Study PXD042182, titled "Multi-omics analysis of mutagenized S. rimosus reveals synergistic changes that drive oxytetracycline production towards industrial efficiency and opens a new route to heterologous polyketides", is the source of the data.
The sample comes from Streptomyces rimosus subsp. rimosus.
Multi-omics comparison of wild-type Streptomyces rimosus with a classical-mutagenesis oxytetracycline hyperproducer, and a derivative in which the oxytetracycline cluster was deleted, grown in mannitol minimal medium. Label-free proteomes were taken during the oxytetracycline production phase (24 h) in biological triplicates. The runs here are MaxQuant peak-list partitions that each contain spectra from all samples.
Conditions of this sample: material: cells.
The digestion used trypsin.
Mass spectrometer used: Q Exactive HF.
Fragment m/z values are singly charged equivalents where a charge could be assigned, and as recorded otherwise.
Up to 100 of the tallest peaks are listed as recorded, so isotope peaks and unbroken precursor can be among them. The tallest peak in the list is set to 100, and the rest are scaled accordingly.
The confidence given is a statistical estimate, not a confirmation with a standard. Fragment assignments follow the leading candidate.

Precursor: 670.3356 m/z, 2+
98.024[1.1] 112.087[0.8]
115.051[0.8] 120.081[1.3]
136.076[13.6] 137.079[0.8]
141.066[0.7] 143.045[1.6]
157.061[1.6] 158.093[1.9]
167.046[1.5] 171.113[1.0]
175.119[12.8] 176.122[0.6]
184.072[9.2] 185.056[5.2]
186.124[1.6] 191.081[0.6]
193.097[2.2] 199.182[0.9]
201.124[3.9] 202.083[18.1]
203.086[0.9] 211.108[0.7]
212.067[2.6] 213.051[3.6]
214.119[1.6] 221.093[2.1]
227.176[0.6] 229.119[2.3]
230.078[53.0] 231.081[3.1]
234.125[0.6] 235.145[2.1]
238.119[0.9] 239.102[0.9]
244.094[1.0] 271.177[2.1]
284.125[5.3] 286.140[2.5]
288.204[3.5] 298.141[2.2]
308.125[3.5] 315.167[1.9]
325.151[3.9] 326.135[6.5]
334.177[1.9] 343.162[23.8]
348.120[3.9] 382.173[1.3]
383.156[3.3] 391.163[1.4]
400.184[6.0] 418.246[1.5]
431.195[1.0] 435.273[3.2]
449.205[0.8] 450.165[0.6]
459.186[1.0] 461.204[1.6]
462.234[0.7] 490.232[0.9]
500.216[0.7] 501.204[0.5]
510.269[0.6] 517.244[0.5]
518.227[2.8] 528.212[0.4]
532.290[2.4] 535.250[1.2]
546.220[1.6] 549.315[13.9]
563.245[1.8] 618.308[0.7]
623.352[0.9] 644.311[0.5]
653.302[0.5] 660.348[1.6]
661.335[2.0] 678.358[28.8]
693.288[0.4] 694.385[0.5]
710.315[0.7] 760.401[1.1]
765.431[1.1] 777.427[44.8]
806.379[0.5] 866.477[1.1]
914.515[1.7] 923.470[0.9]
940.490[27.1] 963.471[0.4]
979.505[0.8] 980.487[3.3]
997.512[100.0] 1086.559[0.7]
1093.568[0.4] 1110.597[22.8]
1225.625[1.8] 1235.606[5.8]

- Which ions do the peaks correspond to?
  175.119 = y(1) +R, 288.204 = y(2) +L, 435.273 = y(3) +F, 549.315 = y(4) +N, 678.358 = y(5) +E, 777.427 = y(6) +V, 940.490 = y(7) +Y, 997.512 = y(8) +G, 1110.597 = y(9) +L, 1225.625 = y(10) +D, 230.078 = b(2) +ND, 343.162 = b(3) +L, 400.184 = b(4) +G, 563.245 = b(5) +Y, 158.093 = y(1)-NH3, 271.177 = y(2)-NH3, 418.246 = y(3)-NH3, 532.290 = y(4)-NH3, 660.348 = y(5)-H2O, 760.401 = y(6)-NH3, 923.470 = y(7)-NH3, 462.234 = y(7)-NH3²⁺, 979.505 = y(8)-H2O, 980.487 = y(8)-NH3, 1093.568 = y(9)-NH3, 212.067 = b(2)-H2O, 213.051 = b(2)-NH3, 325.151 = b(3)-H2O, 326.135 = b(3)-NH3, 382.173 = b(4)-H2O, 383.156 = b(4)-NH3, 546.220 = b(5)-NH3, 644.311 = b(6)-H2O, 202.083 = a(2), 315.167 = a(3), 535.250 = a(5), 661.335 = precursor-H2O²⁺, 171.113 = internal LG, 193.097 = internal GY-CO, 201.124 = internal DL-CO, 221.093 = internal GY, 229.119 = internal DL, 244.094 = internal EN, 286.140 = internal DLG, 334.177 = internal LGY, 391.163 = internal ENF, 449.205 = internal DLGY, 490.232 = internal VENF, 112.087 = R-NH3 immonium, 120.081 = F immonium, 136.076 = Y immonium, 137.079 = Y immonium iso1, 176.122 = y(1) iso1, 203.086 = a(2) iso1, 231.081 = b(2) iso1

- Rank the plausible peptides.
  {"NDLGYVENFLR": 0.99}